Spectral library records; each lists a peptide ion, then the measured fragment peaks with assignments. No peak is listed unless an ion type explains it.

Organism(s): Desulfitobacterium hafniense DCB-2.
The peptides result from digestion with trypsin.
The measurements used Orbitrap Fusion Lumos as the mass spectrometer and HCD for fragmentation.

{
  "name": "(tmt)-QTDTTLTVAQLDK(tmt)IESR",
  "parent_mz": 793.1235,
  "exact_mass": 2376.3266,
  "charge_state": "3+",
  "masses": [230.172, 262.153, 776.405, 574.309, 358.232, 861.543, 990.539, 1289.751, 175.120, 972.526, 1288.750, 889.494, 431.276, 976.572, 1089.658, 330.237, 675.357, 657.347, 1488.873, 871.478, 758.392, 1217.717],
  "heights": [999, 537, 457, 372, 364, 279, 250, 212, 209, 198, 189, 178, 174, 155, 151, 139, 138, 97, 95, 92, 90, 69],
  "label": ["intact tag", "y2", "b5", "b3", "b1", "y5", "b7", "y9 isotope", "y1", "b7-H2O", "y9", "b6", "y5 2+", "y6", "y7", "a1", "b4", "b4-H2O", "y11", "b6-H2O", "b5-H2O", "y8"]
}
How sure: 0.99

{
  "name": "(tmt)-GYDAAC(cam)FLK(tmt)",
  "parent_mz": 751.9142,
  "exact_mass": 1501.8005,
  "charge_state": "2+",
  "masses": [565.287, 230.172, 376.279, 867.393, 707.363, 938.539, 796.466, 839.399, 636.324, 1014.465, 489.364, 636.434, 1127.547, 287.194, 867.503, 986.470, 422.265, 259.198, 450.259, 679.368, 1053.576, 136.077],
  "heights": [999, 915, 400, 343, 314, 303, 267, 255, 240, 229, 217, 186, 158, 157, 149, 145, 137, 95, 80, 75, 72, 58],
  "label": ["b3", "intact tag", "y1", "b6", "b5", "y6", "y4", "a6", "b4", "b7", "y2", "y3", "b8", "b1", "y5", "a7", "a2", "a1", "b2", "a5", "y7", "imm(Y)"]
}
How sure: 0.99

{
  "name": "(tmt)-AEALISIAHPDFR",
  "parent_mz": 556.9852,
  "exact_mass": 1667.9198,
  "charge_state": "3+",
  "masses": [322.190, 614.376, 501.291, 814.493, 110.072, 534.271, 796.482, 727.460, 742.368, 430.253, 942.485, 671.330, 998.615, 175.120, 230.172, 209.105, 586.381, 909.565, 305.163, 517.245, 473.296, 173.130, 855.453, 181.110, 420.190, 301.210, 213.089, 120.082, 201.125, 336.170, 927.580, 437.218, 1056.573, 158.094, 183.114, 360.158, 409.222, 273.215, 235.121, 699.467, 1055.570, 654.307, 402.258],
  "heights": [999, 744, 570, 356, 350, 334, 252, 242, 238, 153, 149, 143, 115, 105, 104, 95, 91, 90, 87, 83, 74, 46, 46, 41, 40, 40, 39, 37, 36, 36, 36, 32, 32, 31, 31, 28, 27, 26, 26, 26, 26, 24, 22],
  "label": ["y2", "b4", "b3", "b6", "imm(H)", "y4", "b6-H2O", "b5", "y6", "b2", "y8", "y5", "b8", "y1", "intact tag", "internal-AH", "a4", "b7-H2O", "y2-NH3", "y4-NH3", "a3", "internal-IS-CO", "y7", "internal-AH-CO", "y3-NH3", "b1", "internal-PD", "imm(F)", "internal-IS", "y5 2+", "b7", "y3", "y9 isotope", "y1-NH3", "internal-IS-H2O", "internal-PDF", "internal-SIAH", "a1", "internal-HP", "a5", "y9", "y5-NH3", "a2"]
}
How sure: 0.99